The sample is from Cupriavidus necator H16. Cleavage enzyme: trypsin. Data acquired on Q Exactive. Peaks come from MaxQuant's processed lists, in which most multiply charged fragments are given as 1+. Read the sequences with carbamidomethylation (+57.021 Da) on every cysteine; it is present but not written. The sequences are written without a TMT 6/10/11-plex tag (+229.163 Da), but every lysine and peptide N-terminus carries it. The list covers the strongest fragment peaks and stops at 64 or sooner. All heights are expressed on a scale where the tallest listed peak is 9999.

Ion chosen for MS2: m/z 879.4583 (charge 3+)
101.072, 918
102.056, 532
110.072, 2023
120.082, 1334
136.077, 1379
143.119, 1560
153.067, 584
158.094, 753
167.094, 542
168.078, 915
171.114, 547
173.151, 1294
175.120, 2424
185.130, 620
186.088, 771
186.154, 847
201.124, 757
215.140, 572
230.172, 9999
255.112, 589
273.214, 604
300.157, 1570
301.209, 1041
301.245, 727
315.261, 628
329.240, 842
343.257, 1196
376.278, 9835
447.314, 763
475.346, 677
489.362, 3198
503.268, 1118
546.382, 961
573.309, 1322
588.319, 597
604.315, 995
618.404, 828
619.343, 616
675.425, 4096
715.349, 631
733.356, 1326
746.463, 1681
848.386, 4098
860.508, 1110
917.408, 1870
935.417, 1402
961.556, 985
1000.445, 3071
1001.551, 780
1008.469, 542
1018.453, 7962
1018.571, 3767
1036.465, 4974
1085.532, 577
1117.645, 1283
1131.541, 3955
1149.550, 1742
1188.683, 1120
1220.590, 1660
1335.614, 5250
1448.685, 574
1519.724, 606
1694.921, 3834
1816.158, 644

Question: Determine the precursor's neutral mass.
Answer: The m/z less the proton mass (1.00728), all multiplied by 3, is 2635.353 Da.

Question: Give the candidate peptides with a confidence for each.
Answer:
1. SGETEDSTIADIAVGTNAGQ(deam)IK (99%)

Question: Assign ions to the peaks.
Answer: 376.278 [y1] | 489.362 [y2] | 618.404 [y3] | 675.425 [y4] | 746.463 [y5] | 860.508 [y6] | 961.556 [y7] | 1018.571 [y8] | 1117.645 [y9] | 1188.683 [y10] | 503.268 [b3] | 604.315 [b4] | 733.356 [b5] | 848.386 [b6] | 935.417 [b7] | 1036.465 [b8] | 1149.550 [b9] | 1220.590 [b10] | 1335.614 [b11] | 1519.724 [b13] | 1001.551 [y8-NH3] | 715.349 [b5-H2O] | 917.408 [b7-H2O] | 1018.453 [b8-H2O] | 1131.541 [b9-H2O] | 1008.469 [a8] | 143.119 [int(AV-CO)] | 158.094 [int(NA-CO)] | 171.114 [int(AV)] | 185.130 [int(IA)] | 186.088 [int(NA)] | 215.140 [int(TI)] | 300.157 [int(IAD)] | 102.056 [E immonium] | 230.172 [tag ion]

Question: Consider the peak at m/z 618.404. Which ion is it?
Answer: Peak m/z 618.404 -> y3: the last 3 residues (QIK), charge 1+.

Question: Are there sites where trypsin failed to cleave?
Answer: Missed cleavages: none.